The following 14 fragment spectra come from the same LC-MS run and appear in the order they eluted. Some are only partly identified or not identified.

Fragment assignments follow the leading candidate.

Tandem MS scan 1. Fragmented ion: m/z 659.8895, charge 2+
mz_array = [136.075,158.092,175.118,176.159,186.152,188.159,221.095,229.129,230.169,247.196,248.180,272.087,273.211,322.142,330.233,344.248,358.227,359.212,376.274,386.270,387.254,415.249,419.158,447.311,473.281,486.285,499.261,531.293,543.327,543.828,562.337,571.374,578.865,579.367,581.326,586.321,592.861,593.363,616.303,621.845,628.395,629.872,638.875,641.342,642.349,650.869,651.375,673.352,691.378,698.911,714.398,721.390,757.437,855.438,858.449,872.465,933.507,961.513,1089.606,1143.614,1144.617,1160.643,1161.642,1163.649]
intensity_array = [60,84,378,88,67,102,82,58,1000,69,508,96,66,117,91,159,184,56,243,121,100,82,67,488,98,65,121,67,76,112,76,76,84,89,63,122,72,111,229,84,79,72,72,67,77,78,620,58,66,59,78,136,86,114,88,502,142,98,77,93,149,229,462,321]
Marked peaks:
- 230.17: whole tag
- 376.27: y1
- 386.27: b1
- 447.31: y2
- 562.34: y3
- 628.40: b3
- 651.38: precursor-NH3^2
- 691.38: y4
- 757.44: b4
- 855.44: b5-NH3
- 872.47: b5
- 933.51: y6
Assignment: (tmt)-RIEEDAK(tmt)
Confidence: moderate

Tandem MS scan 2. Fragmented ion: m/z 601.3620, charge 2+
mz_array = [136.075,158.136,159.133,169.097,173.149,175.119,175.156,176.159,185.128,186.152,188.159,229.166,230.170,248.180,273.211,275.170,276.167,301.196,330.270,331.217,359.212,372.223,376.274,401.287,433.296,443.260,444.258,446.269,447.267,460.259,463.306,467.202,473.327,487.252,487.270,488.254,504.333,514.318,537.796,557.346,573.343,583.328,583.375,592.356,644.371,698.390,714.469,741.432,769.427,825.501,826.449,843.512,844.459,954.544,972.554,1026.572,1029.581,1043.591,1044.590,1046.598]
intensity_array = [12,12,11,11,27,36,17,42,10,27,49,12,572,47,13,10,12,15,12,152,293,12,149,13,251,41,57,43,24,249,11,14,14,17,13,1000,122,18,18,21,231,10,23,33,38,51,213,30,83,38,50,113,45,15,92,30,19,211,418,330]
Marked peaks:
- 169.10: internal PA
- 230.17: whole tag
- 301.20: y4^2
- 331.22: a1
- 359.21: b1
- 376.27: y1
- 433.30: y2
- 460.26: a2
- 488.25: b2
- 504.33: y3
- 573.34: a3
- 583.33: b3-H2O
- 583.38: y4-H2O
- 592.36: precursor-H2O^2
- 698.39: b4
- 714.47: y5
- 741.43: a5
- 769.43: b5
- 825.50: y6-H2O
- 826.45: b6
- 843.51: y6
Assignment: (tmt)-EELPAGK(tmt)
Confidence: strong
Precursor mass error: -2.1 ppm | Organism: Drosophila melanogaster

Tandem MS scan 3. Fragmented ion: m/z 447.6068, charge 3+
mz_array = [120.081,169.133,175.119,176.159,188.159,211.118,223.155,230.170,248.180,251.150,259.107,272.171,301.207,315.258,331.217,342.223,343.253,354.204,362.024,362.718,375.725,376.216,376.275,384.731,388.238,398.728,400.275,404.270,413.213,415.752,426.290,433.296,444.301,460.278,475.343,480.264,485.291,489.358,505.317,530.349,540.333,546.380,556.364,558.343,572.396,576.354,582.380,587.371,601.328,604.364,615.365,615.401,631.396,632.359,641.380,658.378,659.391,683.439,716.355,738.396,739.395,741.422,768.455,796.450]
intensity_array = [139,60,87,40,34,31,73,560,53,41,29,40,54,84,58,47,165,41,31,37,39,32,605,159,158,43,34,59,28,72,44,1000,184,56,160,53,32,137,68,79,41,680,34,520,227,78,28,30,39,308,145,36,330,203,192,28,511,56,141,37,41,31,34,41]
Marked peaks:
- 120.08: F immonium
- 230.17: whole tag
- 331.22: b1
- 376.28: y1
- 388.24: b2
- 475.34: y2
- 485.29: b3
- 572.40: y3
- 604.36: a4
- 632.36: b4
Assignment: (tmt)-TGPFHPVK(tmt)
Confidence: strong
Precursor mass error: -2.4 ppm | Organism: Drosophila melanogaster
Probable second peptide in the scan: (tmt)-LTNTHLGK(tmt), 3+, precursor 447.95. Ions: y2 433.30, b2 444.30, y3 546.38, b3 558.34, b4 659.39, y4 683.44, b5 796.45

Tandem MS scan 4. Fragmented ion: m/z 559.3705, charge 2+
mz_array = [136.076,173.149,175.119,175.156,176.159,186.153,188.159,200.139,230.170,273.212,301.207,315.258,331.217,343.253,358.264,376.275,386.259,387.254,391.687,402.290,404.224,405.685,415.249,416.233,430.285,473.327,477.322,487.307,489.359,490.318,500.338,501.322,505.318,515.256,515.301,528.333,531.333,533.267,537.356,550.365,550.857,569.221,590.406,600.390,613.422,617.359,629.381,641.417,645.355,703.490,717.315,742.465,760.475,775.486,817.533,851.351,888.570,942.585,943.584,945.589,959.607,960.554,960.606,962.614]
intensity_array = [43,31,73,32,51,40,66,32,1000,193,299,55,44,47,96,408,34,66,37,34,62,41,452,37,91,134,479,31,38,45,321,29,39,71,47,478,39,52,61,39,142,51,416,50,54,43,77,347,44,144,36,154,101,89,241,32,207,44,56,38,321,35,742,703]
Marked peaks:
- 230.17: whole tag
- 315.26: a1
- 343.25: b1
- 358.26: y1-H2O
- 376.28: y1
- 402.29: a2
- 430.29: b2
- 473.33: a3
- 489.36: y2
- 501.32: b3
- 550.37: precursor-H2O^2
- 550.86: precursor-NH3^2
- 600.39: y4-NH3
- 629.38: b5
- 742.47: b6
- 775.49: y6
Assignment: (tmt)-ISAGALK(tmt)
Confidence: weak

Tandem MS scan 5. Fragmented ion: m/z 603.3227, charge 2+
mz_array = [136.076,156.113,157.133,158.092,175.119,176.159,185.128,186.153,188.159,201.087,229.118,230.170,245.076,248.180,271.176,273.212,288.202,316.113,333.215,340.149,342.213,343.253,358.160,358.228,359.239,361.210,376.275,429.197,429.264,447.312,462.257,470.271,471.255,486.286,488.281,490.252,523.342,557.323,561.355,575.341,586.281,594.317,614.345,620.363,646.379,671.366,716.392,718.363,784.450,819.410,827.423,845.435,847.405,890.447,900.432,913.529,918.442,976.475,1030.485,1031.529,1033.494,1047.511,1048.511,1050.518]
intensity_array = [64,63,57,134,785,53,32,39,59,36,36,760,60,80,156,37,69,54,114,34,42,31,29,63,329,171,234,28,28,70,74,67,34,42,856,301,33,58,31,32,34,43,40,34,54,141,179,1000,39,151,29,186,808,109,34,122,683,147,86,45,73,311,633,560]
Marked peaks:
- 157.13: internal AI-CO
- 158.09: y1-NH3
- 175.12: y1
- 185.13: internal AI
- 201.09: internal EA
- 229.12: internal LD
- 230.17: whole tag
- 245.08: internal DE
- 271.18: y2-NH3
- 288.20: y2
- 316.11: internal DEA
- 333.22: a1
- 340.15: internal ELD-H2O
- 342.21: y3-NH3
- 358.16: internal ELD
- 359.24: y3
- 361.21: b1
- 429.20: internal LDEA
- 462.26: a2
- 470.27: y4-H2O
- 471.26: y4-NH3
- 488.28: y4
- 490.25: b2
- 575.34: a3
- 586.28: y5-NH3
- 594.32: precursor-H2O^2
- 716.39: y6
- 718.36: b4
- 819.41: a5
- 827.42: y7-H2O
- 845.44: y7
- 847.41: b5
- 890.45: a6
- 900.43: b6-H2O
- 918.44: b6
- 1031.53: b7
Assignment: (tmt)-MELDEAIR
Confidence: strong
Precursor mass error: -1.3 ppm | Organism: Drosophila melanogaster

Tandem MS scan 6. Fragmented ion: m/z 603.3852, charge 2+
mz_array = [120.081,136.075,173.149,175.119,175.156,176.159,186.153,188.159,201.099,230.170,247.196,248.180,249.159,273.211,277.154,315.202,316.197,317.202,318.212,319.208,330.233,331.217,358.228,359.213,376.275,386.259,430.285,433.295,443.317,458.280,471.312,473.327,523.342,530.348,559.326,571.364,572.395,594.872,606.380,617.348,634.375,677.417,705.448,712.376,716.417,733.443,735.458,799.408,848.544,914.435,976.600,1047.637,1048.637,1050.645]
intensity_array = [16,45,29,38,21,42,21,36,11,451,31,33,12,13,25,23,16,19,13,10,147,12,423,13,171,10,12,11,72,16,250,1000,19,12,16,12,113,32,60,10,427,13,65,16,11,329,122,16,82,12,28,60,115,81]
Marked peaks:
- 120.08: F immonium
- 230.17: whole tag
- 331.22: b1
- 376.28: y1
- 430.29: b2
- 473.33: y2
- 572.40: y3
- 594.87: precursor-NH3^2
- 606.38: a4
- 634.38: b4
- 705.45: a5
- 733.44: b5
Assignment: (tmt)-TVGFVPK(tmt)
Confidence: weak

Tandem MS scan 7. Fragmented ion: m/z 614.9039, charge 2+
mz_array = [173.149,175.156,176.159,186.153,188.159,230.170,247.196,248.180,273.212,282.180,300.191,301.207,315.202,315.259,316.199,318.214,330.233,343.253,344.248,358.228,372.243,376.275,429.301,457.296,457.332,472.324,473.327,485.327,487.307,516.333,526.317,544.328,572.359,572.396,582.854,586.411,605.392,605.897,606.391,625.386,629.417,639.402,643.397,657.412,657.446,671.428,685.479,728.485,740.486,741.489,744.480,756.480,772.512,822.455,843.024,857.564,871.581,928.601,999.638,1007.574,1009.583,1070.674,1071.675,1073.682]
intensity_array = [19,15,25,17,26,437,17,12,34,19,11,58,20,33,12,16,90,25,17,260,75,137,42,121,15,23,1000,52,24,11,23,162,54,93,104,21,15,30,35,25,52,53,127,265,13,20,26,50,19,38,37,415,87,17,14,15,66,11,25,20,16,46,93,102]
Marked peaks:
- 230.17: whole tag
- 273.21: a1
- 282.18: internal AIP
- 301.21: b1
- 344.25: a2
- 372.24: b2
- 376.28: y1
- 457.33: a3
- 473.33: y2
- 485.33: b3
- 572.36: b4
- 586.41: y3
- 605.90: precursor-H2O^2
- 606.39: precursor-NH3^2
- 625.39: b5-H2O
- 643.40: b5
- 657.45: y4
- 728.49: a6
- 744.48: y5
- 756.48: b6
- 857.56: y6
- 928.60: y7
Assignment: (tmt)-AAISAIPK(tmt)
Confidence: strong
Precursor mass error: -2.0 ppm
Probable second peptide in the scan: (tmt)-QVSLVPK(tmt), 2+, precursor 614.90. Ions: b2 457.30, b3 544.33, y3 572.40, b4 657.41, y4 685.48, y5 772.51, y6 871.58

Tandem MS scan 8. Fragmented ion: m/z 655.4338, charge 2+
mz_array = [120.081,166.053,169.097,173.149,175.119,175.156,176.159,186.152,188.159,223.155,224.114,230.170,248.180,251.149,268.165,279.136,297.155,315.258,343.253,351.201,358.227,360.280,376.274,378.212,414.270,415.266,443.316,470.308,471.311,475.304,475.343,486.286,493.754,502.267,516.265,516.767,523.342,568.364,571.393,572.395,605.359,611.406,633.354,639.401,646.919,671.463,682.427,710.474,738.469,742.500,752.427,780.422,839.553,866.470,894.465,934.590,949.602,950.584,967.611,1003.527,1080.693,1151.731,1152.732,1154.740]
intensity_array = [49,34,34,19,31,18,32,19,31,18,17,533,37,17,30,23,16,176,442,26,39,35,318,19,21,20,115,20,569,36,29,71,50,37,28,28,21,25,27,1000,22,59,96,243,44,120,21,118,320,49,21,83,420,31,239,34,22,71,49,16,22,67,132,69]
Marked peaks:
- 230.17: whole tag
- 268.17: internal PLG
- 358.23: b1
- 376.27: y1
- 443.32: a2
- 471.31: b2
- 475.34: y2
- 568.36: b3
- 572.40: y3
- 611.41: y4-H2O
- 646.92: precursor-NH3^2
- 710.47: a5
- 738.47: b5
- 742.50: y5
- 839.55: y6
- 934.59: b7
Assignment: (tmt)-QLPLGPVK(tmt)
Confidence: moderate

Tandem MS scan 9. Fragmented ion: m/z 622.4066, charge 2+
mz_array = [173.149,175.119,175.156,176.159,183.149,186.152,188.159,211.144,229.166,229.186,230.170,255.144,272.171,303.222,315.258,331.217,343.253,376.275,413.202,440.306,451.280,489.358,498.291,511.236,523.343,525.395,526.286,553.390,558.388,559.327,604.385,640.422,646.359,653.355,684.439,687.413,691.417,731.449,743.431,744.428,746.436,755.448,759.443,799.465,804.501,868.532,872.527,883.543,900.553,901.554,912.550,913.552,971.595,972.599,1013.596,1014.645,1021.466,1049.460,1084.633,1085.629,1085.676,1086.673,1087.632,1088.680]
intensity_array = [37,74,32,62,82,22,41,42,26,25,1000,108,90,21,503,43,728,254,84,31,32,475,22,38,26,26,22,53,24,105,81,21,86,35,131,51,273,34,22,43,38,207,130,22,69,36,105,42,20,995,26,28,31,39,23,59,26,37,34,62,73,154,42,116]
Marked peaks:
- 183.15: internal PI-CO
- 211.14: internal PI
- 230.17: whole tag
- 315.26: a1
- 343.25: b1
- 376.28: y1
- 413.20: internal PISD
- 440.31: b2
- 451.28: y6^2
- 489.36: y2
- 525.40: a3
- 526.29: internal PISDI
- 553.39: b3
- 604.39: y3
- 640.42: b4
- 691.42: y4
- 755.45: b5
- 804.50: y5
- 868.53: b6
- 883.54: y6-H2O
- 901.55: y6
Assignment: (tmt)-LPISDIK(tmt)
Confidence: weak
Could also be: (tmt)-LPISDLK(tmt) [weak]

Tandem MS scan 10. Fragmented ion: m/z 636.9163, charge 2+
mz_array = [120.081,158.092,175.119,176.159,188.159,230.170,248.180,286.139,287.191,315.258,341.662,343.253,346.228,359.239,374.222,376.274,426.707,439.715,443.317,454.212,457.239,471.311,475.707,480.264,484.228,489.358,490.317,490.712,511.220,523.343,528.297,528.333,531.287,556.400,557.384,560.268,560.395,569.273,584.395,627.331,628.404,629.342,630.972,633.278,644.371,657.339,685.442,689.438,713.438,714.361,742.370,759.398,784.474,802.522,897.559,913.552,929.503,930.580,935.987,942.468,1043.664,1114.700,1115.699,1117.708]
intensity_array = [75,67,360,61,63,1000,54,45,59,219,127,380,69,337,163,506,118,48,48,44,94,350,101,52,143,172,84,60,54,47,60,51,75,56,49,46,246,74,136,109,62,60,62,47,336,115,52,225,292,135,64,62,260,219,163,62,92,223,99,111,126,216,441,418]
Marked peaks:
- 230.17: whole tag
- 315.26: a1
- 343.25: b1
- 376.27: y1
- 443.32: a2
- 471.31: b2
- 489.36: y2
- 556.40: a3
- 560.40: y3
- 584.40: b3
- 628.40: precursor-NH3^2
- 685.44: a4
- 689.44: y4
- 713.44: b4
- 784.47: b5
- 802.52: y5
- 897.56: b6
- 913.55: y6-NH3
- 930.58: y6
Assignment: (tmt)-IQLEALK(tmt)
Confidence: weak
Could also be: (tmt)-LQLEALK(tmt) [very weak]; (tmt)-LQLEAIK(tmt) [very weak]

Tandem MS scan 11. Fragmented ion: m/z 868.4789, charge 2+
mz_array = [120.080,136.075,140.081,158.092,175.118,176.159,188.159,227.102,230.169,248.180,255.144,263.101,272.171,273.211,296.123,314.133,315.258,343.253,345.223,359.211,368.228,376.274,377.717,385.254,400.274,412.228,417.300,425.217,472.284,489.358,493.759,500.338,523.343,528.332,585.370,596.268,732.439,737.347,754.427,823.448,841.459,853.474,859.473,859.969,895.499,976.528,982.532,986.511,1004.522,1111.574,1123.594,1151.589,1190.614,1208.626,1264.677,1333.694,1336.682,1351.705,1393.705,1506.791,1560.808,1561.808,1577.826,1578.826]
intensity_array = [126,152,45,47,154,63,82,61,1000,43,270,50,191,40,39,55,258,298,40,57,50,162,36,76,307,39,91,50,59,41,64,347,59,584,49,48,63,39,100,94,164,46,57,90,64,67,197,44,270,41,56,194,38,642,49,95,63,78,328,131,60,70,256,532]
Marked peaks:
- 120.08: F immonium
- 136.08: Y immonium
- 158.09: y1-NH3
- 175.12: y1
- 227.10: internal PE
- 230.17: whole tag
- 255.14: y2-NH3
- 272.17: y2
- 296.12: internal PES-H2O
- 314.13: internal PES
- 315.26: a1
- 343.25: b1
- 368.23: y3-NH3
- 385.25: y3
- 400.27: b2
- 472.28: y4
- 500.34: a3
- 528.33: b3
- 585.37: y5
- 732.44: y6
- 737.35: internal PESYFL
- 754.43: b5
- 823.45: b6-H2O
- 841.46: b6
- 859.47: precursor-H2O^2
- 859.97: precursor-NH3^2
- 895.50: y7
- 976.53: a7
- 982.53: y8
- 986.51: b7-H2O
- 1004.52: b7
- 1111.57: y9
- 1123.59: a8
- 1151.59: b8
- 1190.61: y10-H2O
- 1208.63: y10
- 1264.68: b9
- 1333.69: b10-H2O
- 1336.68: y11
- 1351.71: b10
- 1393.71: y12
Assignment: (tmt)-LGQPESYFLSLPR
Confidence: very strong
Precursor mass error: -4.3 ppm | Organism: Drosophila melanogaster

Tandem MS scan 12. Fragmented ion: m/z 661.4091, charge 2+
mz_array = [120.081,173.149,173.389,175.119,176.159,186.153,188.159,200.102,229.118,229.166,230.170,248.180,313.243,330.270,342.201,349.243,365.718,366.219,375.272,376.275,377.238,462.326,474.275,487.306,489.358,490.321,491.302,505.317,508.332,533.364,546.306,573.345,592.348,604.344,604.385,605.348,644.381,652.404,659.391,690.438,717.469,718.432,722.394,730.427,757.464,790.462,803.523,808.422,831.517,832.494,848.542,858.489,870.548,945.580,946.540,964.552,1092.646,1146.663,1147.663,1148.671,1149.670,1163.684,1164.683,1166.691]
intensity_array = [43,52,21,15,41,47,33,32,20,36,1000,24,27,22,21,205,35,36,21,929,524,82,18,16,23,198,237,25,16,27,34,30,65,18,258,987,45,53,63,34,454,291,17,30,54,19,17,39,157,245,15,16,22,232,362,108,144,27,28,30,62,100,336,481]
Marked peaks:
- 120.08: F immonium
- 229.12: internal ID
- 230.17: whole tag
- 342.20: internal IDL
- 349.24: a1
- 376.28: y1
- 377.24: b1
- 462.33: a2
- 489.36: y2
- 490.32: b2
- 604.39: y3
- 605.35: b3
- 652.40: precursor-H2O^2
- 690.44: a4
- 717.47: y4
- 718.43: b4
- 832.49: y5
- 945.58: y6
- 946.54: b6
Assignment: (tmt)-FIDLDLK(tmt)
Confidence: strong
Precursor mass error: -1.7 ppm | Organism: Drosophila melanogaster

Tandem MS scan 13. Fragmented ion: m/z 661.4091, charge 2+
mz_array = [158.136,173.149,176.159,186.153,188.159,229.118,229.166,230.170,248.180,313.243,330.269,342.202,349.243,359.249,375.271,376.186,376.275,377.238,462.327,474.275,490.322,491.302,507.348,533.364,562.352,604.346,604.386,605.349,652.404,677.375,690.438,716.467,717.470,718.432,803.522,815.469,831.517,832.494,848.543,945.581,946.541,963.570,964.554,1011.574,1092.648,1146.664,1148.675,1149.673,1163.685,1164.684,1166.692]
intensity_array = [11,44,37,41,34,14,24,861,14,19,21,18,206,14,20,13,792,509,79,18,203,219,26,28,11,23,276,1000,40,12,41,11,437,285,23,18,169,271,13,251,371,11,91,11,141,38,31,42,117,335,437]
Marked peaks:
- 229.12: internal ID
- 230.17: whole tag
- 342.20: internal IDL
- 349.24: a1
- 359.25: y1-NH3
- 376.28: y1
- 377.24: b1
- 462.33: a2
- 474.28: y2-NH3
- 490.32: b2
- 491.30: y2
- 604.39: y3
- 605.35: b3
- 652.40: precursor-H2O^2
- 690.44: a4
- 717.47: y4
- 718.43: b4
- 803.52: a5
- 815.47: y5-NH3
- 831.52: b5
- 832.49: y5
- 945.58: y6
- 946.54: b6
Assignment: (tmt)-FIDLLDK(tmt)
Confidence: moderate

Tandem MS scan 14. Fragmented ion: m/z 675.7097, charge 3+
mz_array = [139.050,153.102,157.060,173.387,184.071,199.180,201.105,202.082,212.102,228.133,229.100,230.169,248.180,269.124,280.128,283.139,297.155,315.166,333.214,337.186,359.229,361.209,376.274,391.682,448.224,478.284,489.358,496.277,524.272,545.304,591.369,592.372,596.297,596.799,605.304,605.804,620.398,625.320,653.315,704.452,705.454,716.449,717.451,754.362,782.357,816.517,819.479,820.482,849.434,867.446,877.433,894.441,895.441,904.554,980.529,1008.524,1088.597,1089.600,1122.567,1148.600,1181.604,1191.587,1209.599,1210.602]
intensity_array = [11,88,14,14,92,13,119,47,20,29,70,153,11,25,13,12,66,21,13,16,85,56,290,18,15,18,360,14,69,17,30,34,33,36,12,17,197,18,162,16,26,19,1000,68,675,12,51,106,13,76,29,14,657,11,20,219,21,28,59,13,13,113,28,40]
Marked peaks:
- 184.07: internal NS-H2O
- 201.11: internal PM-CO
- 202.08: internal NS
- 228.13: internal LN
- 229.10: internal PM
- 230.17: whole tag
- 297.16: internal LNS-H2O
- 315.17: internal LNS
- 333.21: a1
- 359.23: y4^2
- 361.21: b1
- 376.27: y1
- 489.36: y2
- 496.28: a2
- 524.27: b2
- 620.40: y3
- 625.32: a3
- 653.32: b3
- 717.45: y4
- 754.36: a4
- 782.36: b4
- 816.52: y5
- 867.45: a5
- 877.43: b5-H2O
- 895.44: b5
- 980.53: a6
- 1008.52: b6
- 1122.57: b7
- 1181.60: a8
- 1191.59: b8-H2O
- 1209.60: b8
- 1210.60: b8 isotope
Assignment: (tmt)-MYEELLNSVPMLK(tmt)
Confidence: very strong
Precursor mass error: -1.0 ppm | Organism: Drosophila melanogaster

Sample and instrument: The sample was taken from Drosophila melanogaster. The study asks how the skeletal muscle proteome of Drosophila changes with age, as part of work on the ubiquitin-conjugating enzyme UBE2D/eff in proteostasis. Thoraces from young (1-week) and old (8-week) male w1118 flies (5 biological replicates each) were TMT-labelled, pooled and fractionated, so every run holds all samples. Recorded for this sample: run type: fraction series; strain: w1118; material: thorax (skeletal muscle), male; mixed conditions: age 1 week and 8 weeks; fraction: 4. Proteins were proteolysed with trypsin. Mass spectrometer: Orbitrap Fusion. Fragmentation method: HCD.